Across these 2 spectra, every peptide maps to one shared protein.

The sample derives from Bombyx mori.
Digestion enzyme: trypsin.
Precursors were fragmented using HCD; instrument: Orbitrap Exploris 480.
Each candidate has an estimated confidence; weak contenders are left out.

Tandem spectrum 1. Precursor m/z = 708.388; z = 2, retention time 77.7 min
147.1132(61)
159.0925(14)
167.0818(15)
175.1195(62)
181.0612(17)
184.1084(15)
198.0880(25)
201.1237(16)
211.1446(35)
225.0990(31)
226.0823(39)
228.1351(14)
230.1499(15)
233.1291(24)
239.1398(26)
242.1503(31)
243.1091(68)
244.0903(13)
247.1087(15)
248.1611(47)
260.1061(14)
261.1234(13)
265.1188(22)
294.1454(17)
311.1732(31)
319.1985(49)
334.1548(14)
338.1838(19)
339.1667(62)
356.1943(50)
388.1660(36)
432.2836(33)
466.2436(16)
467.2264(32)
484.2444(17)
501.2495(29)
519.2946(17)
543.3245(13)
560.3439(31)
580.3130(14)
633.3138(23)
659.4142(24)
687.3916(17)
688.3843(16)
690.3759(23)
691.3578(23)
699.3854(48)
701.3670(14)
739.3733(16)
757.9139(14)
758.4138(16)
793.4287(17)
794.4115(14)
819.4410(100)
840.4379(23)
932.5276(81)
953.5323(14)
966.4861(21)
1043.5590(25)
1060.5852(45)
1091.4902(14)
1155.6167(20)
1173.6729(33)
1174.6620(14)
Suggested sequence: QNLQIC[+57.0215]VQIATK
P(correct): 0.99
Peak assignments:
147.1132: y(1)
225.0990: b(2)-18
226.0823: b(2)-17
228.1351: int(NL)
230.1499: y(2)-18
242.1503: int(LQ)
243.1091: b(2)
248.1611: y(2)
260.1061: int(C[+57.0215]V)
319.1985: y(3)
338.1838: b(3)-18
339.1667: b(3)-17
356.1943: b(3)
388.1660: int(C[+57.0215]VQ)
432.2836: y(4)
466.2436: b(4)-18
467.2264: b(4)-17
501.2495: int(QIC[+57.0215]V)
560.3439: y(5)
580.3130: b(5)-17
659.4142: y(6)
699.3854: parent-18^2+
819.4410: y(7)
932.5276: y(8)
966.4861: b(8)-18
1043.5590: y(9)-17
1060.5852: y(9)
1173.6729: y(10)

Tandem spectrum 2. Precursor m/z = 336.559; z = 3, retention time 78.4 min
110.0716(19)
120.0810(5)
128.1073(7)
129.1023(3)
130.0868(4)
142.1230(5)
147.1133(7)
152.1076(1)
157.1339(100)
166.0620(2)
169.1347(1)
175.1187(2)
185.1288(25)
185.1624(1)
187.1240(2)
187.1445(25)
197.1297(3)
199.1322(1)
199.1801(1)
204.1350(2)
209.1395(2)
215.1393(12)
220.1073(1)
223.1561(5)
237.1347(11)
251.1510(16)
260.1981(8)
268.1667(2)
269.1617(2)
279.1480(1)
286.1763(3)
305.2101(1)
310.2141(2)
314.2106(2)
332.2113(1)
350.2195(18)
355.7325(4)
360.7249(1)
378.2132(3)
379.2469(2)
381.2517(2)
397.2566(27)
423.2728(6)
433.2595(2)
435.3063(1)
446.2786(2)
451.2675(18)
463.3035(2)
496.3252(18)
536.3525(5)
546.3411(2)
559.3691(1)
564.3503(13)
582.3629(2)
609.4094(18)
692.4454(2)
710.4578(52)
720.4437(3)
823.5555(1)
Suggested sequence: LAITLVHLK
P(correct): 0.99
Peak assignments:
110.0716: immonium H
129.1023: y(1)-18
130.0868: y(1)-17
147.1133: y(1)
157.1339: a(2)
185.1288: b(2)
187.1445: int(IT-28)
197.1297: int(IT-18)
199.1322: y(3)^2+
209.1395: int(VH-28)
215.1393: int(IT)
223.1561: int(HL-28)
237.1347: int(VH)
251.1510: int(HL)
260.1981: y(2)
268.1667: int(AIT-18)
286.1763: int(AIT)
305.2101: y(5)^2+
314.2106: int(TLV)
350.2195: int(LVH)
355.7325: y(6)^2+
379.2469: y(3)-18
381.2517: b(4)-18
397.2566: y(3)
451.2675: int(TLVH)
463.3035: int(LVHL)
496.3252: y(4)
609.4094: y(5)
692.4454: y(6)-18
710.4578: y(6)

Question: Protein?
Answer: Clathrin heavy chain (100233163, B7XFU6).